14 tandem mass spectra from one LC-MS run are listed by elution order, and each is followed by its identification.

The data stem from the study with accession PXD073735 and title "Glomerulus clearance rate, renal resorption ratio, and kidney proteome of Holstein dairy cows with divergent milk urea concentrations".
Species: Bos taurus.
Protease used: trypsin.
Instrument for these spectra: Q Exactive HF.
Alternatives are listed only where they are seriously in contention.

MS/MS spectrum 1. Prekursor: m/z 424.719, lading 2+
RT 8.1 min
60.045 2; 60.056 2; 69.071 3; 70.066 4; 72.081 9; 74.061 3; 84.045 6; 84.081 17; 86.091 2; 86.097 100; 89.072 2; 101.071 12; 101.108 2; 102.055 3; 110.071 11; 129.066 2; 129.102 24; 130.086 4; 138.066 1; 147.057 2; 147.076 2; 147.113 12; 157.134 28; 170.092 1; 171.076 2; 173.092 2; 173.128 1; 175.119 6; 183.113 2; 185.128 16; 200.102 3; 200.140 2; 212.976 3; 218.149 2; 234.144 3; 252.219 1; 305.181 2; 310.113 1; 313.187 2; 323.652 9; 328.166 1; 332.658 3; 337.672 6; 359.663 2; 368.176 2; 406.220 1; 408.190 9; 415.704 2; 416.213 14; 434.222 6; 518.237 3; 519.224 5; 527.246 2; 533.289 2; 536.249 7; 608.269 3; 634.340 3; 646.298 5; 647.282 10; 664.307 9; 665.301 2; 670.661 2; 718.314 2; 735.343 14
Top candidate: IAQQC[Propionamide]SK - 0.99
Calculated mass: 847.4222 Da | Share of listed intensity explained: 73% | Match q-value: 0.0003 | Protein match: Trifunctional purine biosynthetic protein adenosine-3 (GART, Q59A32)
Peaks accounted for: Imm-S 60.045, Imm-Q-NH3 84.045, Imm-K-NH3 84.081, Imm-L/I 86.097, Imm-Q 101.071, Imm-K 101.108, y1-H2O 129.102, y1-NH3 130.086, y1 147.113, a2 157.134, b2 185.128, int. AQ 200.102, y2 234.144, b3 313.187, y5-H2O^2+ 323.652, y5^2+ 332.658, y6-NH3^2+ 359.663, y6^2+ 368.176, y3 408.190, y4-H2O 518.237, y4-NH3 519.224, y4 536.249, y5-H2O 646.298, y5-NH3 647.282, y5 664.307, y6-NH3 718.314, y6 735.343

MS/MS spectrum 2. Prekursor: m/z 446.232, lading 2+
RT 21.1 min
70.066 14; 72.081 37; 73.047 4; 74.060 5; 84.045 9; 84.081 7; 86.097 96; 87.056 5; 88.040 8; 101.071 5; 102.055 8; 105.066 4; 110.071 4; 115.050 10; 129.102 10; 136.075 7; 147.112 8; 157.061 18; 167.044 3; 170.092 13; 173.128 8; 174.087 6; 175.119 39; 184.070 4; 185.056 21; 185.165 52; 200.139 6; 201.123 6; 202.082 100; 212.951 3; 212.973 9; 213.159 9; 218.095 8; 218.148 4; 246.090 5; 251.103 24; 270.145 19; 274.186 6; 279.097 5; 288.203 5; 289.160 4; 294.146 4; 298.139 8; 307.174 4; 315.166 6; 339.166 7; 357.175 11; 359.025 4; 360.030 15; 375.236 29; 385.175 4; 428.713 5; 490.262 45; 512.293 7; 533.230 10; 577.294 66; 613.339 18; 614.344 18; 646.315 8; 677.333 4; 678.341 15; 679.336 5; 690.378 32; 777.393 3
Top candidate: SNLSDTVR - 0.99
Calculated mass: 890.4458 Da | Share of listed intensity explained: 56% | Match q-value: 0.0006 | Protein match: Angiotensin II receptor associated protein (AGTRAP, F6R2U7)
Peaks accounted for: Imm-V 72.081, Imm-T 74.060, Imm-L/I 86.097, Imm-N 87.056, Imm-D 88.040, int. LS-CO 173.128, a2 174.087, y1 175.119, b2-H2O 184.070, b2-NH3 185.056, int. LS 201.123, b2 202.082, y2 274.186, b3-NH3 298.139, b3 315.166, y3 375.236, b4-NH3 385.175, y4 490.262, y5 577.294, y6 690.378

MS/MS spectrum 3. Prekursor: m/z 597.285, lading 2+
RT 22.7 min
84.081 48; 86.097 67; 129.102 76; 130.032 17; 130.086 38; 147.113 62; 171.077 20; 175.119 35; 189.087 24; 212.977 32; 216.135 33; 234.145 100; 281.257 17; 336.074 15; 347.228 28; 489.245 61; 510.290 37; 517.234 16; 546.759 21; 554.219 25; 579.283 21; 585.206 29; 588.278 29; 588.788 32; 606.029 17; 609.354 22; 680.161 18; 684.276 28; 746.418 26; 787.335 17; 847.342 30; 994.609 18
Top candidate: TDGC[Propionamide]HVYLSK - 0.99
Calculated mass: 1192.5547 Da | Share of listed intensity explained: 72% | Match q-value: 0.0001 | Protein match: Adenylyl cyclase-associated protein 1 (CAP1, Q3SYV4)
Peaks accounted for: Imm-K-NH3 84.081, Imm-L/I 86.097, y1-H2O 129.102, y1-NH3 130.086, y1 147.113, a2 189.087, y2-H2O 216.135, y2 234.145, y3 347.228, y8^2+ 489.245, y4 510.290, y9^2+ 546.759, b5 585.206, prec-H2O^2+ 588.278, y5 609.354, b6 684.276, y6 746.418, b7 847.342

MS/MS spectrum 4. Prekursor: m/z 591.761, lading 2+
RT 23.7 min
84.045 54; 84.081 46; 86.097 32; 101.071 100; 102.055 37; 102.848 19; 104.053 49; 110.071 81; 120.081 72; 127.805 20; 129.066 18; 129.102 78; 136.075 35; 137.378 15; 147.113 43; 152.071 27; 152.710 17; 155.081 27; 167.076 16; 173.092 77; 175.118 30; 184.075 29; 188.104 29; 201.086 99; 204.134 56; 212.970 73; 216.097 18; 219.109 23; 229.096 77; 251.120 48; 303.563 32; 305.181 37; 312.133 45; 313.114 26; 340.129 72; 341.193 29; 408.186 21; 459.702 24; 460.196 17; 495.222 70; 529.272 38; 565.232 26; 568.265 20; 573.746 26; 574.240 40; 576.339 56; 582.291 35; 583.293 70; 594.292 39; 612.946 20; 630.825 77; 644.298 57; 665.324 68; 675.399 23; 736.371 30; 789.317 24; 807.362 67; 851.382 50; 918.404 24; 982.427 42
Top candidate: AEMDAAVSSC[Propionamide]K - 0.99
Calculated mass: 1181.5057 Da | Share of listed intensity explained: 32% | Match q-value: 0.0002 | Protein match: Methylmalonate-semialdehyde/malonate-semialdehyde dehydrogenase [acylating], mitochondrial (ALDH6A1, Q07536)
Peaks accounted for: Imm-E-H2O 84.045, Imm-K-NH3 84.081, Imm-E 102.055, Imm-M 104.053, y1-H2O 129.102, y1 147.113, a2 173.092, b2 201.086, y3 408.186, y4 495.222, y5 594.292, y6 665.324, y7 736.371, y8 851.382, y9 982.427

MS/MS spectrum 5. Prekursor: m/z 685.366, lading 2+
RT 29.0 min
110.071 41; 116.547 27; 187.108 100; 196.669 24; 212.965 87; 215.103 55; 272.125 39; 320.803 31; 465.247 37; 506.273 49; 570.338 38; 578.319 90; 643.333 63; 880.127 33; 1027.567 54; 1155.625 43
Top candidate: DVGAGTLLHGC[Propionamide]KK - 0.90
Calculated mass: 1368.7184 Da | Share of listed intensity explained: 66% | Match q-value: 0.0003 | Protein match: Cytosolic non-specific dipeptidase (CNDP2, Q3ZC84)
Peaks accounted for: Imm-H 110.071, a2 187.108, b2 215.103, b3 272.125, y4 506.273, y11^2+ 578.319, y5 643.333, y9 1027.567, y11 1155.625

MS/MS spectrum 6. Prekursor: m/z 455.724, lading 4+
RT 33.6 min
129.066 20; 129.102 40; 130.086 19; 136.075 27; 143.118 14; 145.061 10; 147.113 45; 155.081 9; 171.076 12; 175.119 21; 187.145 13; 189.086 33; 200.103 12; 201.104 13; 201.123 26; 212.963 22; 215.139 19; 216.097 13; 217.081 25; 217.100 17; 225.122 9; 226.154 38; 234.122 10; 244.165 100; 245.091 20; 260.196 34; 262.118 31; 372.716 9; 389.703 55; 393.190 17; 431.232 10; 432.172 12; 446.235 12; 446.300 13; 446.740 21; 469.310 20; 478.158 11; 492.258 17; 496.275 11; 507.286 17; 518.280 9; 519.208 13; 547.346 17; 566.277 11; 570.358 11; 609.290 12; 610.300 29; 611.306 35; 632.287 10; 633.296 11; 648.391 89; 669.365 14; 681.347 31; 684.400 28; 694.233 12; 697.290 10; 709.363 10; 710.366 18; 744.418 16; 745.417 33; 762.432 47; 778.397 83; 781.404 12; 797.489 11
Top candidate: SESQM[Oxidation]DITDINTPKPK - 0.99
Calculated mass: 1818.8669 Da | Share of listed intensity explained: 29% | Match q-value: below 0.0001 | Protein match: Neprilysin (MME, E1BPL8)
Peaks accounted for: y1-H2O 129.102, y1-NH3 130.086, y1 147.113, a2 189.086, b2 217.081, y2-H2O 226.154, y2 244.165, b4 432.172, y4 469.310, int. SQM[Oxidation]D 478.158, y9^2+ 507.286, y5 570.358, y6 684.400, b6 694.233, y7 797.489

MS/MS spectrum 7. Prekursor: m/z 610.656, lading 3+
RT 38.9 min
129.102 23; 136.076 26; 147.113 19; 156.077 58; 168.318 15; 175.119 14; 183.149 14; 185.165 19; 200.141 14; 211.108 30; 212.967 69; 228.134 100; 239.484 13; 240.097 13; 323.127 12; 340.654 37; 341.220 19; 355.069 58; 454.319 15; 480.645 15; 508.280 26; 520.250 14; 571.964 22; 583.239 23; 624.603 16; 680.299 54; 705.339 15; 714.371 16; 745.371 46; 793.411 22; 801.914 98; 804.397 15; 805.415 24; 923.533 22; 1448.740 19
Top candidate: VQLALRPSPTSPPSENH - 0.90
Calculated mass: 1828.9432 Da | Share of listed intensity explained: 49% | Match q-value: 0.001
Peaks accounted for: y1 156.077, a2 200.141, b2-NH3 211.108, b2 228.134, y6^2+ 340.654, b3 341.220, y5 583.239, y6 680.299, y14^2+ 745.371, y15-NH3^2+ 793.411, y15^2+ 801.914

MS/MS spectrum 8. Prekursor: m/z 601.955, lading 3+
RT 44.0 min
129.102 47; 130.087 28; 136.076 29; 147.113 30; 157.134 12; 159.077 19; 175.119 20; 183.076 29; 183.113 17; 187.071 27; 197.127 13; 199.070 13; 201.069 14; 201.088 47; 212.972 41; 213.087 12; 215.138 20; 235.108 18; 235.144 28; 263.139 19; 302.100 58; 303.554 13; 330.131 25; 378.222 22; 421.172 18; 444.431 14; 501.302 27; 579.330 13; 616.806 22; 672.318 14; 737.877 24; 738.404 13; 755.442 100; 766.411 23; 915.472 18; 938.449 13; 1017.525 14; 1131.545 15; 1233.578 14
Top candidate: [Acetyl]-SAELETSEGLDEPEKK - 0.90
Calculated mass: 1802.8422 Da | Share of listed intensity explained: 35% | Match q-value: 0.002 | Protein match: heme oxygenase (biliverdin-producing) (HMOX2, F1MTY9)
Peaks accounted for: y1-H2O 129.102, y1-NH3 130.087, y1 147.113, b2-H2O 183.076, b2 201.088, b3 330.131, y4 501.302, y11^2+ 616.806, y12-H2O^2+ 672.318, y13^2+ 737.877, y8 915.472, y10 1131.545

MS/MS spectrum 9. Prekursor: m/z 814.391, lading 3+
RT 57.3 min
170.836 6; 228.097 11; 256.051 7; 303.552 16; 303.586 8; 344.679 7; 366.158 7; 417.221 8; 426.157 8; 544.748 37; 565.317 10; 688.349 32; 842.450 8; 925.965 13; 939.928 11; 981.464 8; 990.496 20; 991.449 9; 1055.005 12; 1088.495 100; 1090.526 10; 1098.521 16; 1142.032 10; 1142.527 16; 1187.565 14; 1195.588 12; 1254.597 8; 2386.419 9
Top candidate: GTSSEEVNLSHIVPC[Propionamide]EPVSEEK - 0.90
Calculated mass: 2440.1428 Da | Share of listed intensity explained: 70% | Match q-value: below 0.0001 | Protein match: Spartin (SPART, A0JNJ3)
Peaks accounted for: b3-H2O 228.097, y6^2+ 344.679, y9^2+ 544.748, y6 688.349, y16^2+ 925.965, y17^2+ 990.496, y8 991.449, y18^2+ 1055.005, y9 1088.495, y19^2+ 1098.521, y20^2+ 1142.032, y20^2+ isotope 1142.527, y10 1187.565, b12 1254.597

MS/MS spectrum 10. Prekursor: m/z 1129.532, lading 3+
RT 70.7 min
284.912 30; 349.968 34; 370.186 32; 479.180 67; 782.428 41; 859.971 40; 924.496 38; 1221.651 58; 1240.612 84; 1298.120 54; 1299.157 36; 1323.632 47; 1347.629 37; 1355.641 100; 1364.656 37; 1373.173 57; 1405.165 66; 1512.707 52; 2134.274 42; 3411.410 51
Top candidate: AYEDVVDDGGELM[Oxidation]EERPPFPATAAPLAQPER - 0.90
Calculated mass: 3385.5773 Da | Share of listed intensity explained: 61% | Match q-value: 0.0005 | Protein match: ARVCF delta catenin family member (ARVCF, A0A3Q1LPQ8)
Peaks accounted for: b4 479.180, y16^2+ 859.971, y17^2+ 924.496, y12 1221.651, y23^2+ 1240.612, y24^2+ 1298.120, y25-CH4SO^2+ 1323.632, y25^2+ 1355.641, y26-CH4SO^2+ 1373.173, y26^2+ 1405.165

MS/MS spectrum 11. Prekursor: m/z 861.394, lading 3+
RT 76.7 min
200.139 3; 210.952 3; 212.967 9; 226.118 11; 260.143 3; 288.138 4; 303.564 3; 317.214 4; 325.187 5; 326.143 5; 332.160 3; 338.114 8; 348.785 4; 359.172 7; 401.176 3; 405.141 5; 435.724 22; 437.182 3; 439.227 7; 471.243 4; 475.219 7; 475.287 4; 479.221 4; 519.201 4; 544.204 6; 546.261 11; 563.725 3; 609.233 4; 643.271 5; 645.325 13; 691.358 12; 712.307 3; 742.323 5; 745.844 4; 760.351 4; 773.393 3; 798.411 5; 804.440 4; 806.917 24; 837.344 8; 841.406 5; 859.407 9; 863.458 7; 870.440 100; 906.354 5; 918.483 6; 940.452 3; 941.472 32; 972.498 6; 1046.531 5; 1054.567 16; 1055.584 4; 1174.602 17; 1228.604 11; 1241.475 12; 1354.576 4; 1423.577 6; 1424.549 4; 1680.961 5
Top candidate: YC[Propionamide]VGDEVSMADLC[Propionamide]LAPQVANADR - 0.99
Calculated mass: 2581.1611 Da | Share of listed intensity explained: 59% | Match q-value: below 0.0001 | Protein match: Maleylacetoacetate isomerase (GSTZ1, A0AAA9TXU3)
Peaks accounted for: int. PQ 226.118, int. LC[Propionamide]-CO 260.143, int. LC[Propionamide] 288.138, int. PQV 325.187, b2 338.114, int. C[Propionamide]LA 359.172, int. SMAD 405.141, y8^2+ 435.724, b3 437.182, y9^2+ 471.243, y4 475.219, y5 546.261, b5 609.233, y6 645.325, y7 773.393, b7 837.344, y8 870.440, b8-H2O 906.354, y9 941.472, y10 1054.567, y11 1228.604, b11 1241.475, b12 1354.576

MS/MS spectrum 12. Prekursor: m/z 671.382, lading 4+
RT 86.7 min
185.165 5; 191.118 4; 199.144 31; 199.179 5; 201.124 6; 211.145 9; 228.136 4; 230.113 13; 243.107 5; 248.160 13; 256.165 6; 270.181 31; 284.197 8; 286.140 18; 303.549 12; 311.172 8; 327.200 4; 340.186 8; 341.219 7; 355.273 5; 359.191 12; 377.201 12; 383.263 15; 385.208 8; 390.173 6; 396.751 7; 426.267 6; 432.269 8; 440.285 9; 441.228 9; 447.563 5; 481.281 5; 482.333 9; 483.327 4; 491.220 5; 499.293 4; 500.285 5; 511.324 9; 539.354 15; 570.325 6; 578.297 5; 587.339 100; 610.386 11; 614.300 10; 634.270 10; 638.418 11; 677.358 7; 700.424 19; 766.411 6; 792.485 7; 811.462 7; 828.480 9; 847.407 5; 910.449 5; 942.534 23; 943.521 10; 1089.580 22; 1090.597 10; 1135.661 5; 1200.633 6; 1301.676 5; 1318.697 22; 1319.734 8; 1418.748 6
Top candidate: VVALVGVATAVDGLVTQFNQLPIETK - 0.99
Calculated mass: 2681.5004 Da | Share of listed intensity explained: 60% | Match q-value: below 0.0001 | Protein match: Palmitoyl-protein thioesterase ABHD10, mitochondrial (ABHD10, Q5E9H9)
Peaks accounted for: b2 199.144, int. VT 201.124, int. LP 211.145, int. GVA 228.136, int. TQ 230.113, int. NQ 243.107, y2 248.160, int. VGV 256.165, b3 270.181, int. VAL 284.197, int. AVD 286.140, int. VGVA 327.200, int. PIE 340.186, int. ALVG 341.219, y3-H2O 359.191, y3 377.201, b4 383.263, int. VDGL 385.208, b5 482.333, int. TQFN 491.220, b6 539.354, y5 587.339, b7 638.418, y6 700.424, y7-NH3 811.462, y7 828.480, y10-NH3 1200.633, y11-NH3 1301.676, y11 1318.697

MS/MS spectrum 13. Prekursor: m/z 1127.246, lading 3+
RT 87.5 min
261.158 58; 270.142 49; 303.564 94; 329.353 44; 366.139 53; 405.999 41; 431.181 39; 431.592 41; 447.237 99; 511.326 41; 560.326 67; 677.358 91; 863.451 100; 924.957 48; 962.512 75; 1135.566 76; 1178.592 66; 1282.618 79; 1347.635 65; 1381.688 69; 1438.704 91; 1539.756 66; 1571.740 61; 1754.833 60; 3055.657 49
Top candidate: VIINAATLTGAMDIALGSGATGVFTNSSWLWNK - 0.90
Calculated mass: 3378.7282 Da | Share of listed intensity explained: 43% | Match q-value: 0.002 | Protein match: Cytosol aminopeptidase (LAP3, P00727)
Peaks accounted for: y2 261.158, y3 447.237, b5 511.326, y4 560.326, y9 1135.566, y10 1282.618, y11 1381.688, y12 1438.704, y13 1539.756, y16 1754.833

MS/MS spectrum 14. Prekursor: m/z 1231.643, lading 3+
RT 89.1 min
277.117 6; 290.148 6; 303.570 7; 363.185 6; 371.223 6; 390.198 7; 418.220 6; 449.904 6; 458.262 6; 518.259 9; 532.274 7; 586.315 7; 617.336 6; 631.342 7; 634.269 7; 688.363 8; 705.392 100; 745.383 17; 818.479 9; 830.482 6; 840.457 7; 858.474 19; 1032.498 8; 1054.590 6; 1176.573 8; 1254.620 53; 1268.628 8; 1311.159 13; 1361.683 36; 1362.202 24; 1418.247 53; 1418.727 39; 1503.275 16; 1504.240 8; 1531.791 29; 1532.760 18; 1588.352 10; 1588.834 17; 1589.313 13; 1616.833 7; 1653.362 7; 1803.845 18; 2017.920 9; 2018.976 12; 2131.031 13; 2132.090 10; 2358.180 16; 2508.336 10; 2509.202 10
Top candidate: AAVFELGGILTLPSATSFWDRAEEELALPGGFLSK - 0.90
Calculated mass: 3691.9138 Da | Share of listed intensity explained: 55% | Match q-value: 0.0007 | Protein match: Epoxide hydrolase 2 (EPHX2, A0ABI0NXD2)
Peaks accounted for: int. FE 277.117, int. FEL 390.198, b5 518.259, b6 631.342, b7 688.363, y7 705.392, b8 745.383, y8 818.479, b9-H2O 840.457, b9 858.474, b11-H2O 1054.590, y23^2+ 1254.620, y24^2+ 1311.159, y25^2+ 1361.683, y26^2+ 1418.247, y28^2+ 1503.275, y29^2+ 1531.791, y30^2+ 1588.352